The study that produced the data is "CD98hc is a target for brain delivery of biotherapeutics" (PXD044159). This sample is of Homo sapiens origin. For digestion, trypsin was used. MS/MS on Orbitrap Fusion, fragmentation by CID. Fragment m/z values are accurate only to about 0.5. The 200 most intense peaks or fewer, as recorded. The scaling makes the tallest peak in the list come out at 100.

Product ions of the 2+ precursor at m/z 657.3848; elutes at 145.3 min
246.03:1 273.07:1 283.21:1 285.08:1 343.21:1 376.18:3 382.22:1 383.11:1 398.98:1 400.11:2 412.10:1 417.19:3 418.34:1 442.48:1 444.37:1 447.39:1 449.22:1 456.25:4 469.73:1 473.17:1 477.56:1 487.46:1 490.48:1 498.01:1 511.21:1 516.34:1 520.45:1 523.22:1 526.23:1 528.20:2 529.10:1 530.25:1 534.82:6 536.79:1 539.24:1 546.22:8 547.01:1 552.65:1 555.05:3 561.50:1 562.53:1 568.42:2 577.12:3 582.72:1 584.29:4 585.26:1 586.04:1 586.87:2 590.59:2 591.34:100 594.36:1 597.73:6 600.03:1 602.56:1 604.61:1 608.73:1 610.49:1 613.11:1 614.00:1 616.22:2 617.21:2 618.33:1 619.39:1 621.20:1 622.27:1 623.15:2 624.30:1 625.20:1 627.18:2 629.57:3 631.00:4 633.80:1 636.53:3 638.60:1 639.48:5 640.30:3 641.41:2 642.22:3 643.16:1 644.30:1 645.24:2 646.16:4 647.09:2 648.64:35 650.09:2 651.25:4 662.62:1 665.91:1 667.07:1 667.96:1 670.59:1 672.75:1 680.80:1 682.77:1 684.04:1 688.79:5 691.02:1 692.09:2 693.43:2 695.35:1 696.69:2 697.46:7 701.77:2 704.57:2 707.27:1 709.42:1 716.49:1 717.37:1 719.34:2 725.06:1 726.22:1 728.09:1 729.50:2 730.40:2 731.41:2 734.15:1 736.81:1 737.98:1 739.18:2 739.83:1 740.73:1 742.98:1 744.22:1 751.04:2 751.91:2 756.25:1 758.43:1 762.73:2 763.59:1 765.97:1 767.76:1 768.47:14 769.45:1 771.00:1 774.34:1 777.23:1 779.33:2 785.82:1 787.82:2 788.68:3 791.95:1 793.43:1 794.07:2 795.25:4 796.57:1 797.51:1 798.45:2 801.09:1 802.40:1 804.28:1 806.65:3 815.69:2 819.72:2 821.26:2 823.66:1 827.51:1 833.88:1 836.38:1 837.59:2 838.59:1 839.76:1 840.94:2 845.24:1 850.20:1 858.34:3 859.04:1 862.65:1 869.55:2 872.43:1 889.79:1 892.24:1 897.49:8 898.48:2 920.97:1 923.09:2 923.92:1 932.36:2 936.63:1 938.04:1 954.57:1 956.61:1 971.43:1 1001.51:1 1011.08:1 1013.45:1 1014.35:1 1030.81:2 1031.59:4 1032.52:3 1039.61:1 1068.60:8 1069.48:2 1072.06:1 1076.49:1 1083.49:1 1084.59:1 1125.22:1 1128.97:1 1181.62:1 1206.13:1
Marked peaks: 417.19 y4, 546.22 y5 +E, 617.21 y6 +A, 730.40 y7 +L, 858.34 y8 +Q, 456.25 b2 +(tmt)-LI, 584.29 b3 +Q, 697.46 b4 +L, 768.47 b5 +A, 897.49 b6 +E, 1068.60 b8 +GN, 400.11 y4-NH3, 869.55 a6, 648.64 prec-H2O 2+, 418.34 y4 M+1, 585.26 b3 M+1, 618.33 y6 M+1, 769.45 b5 M+1, 898.48 b6 M+1, 1069.48 b8 M+1
Peptide call: (tmt)-LIQLAEGNLN (very strong, 99%)
Modifications: a TMT 6/10/11-plex tag on the N-terminus | Molecular formula: C55[13C]4H101N14[15N]O18 | Calculated monoisotopic mass: 1312.7554 Da | Intensity explained: 23% | Bond coverage: 6 of 9 | Species: Homo sapiens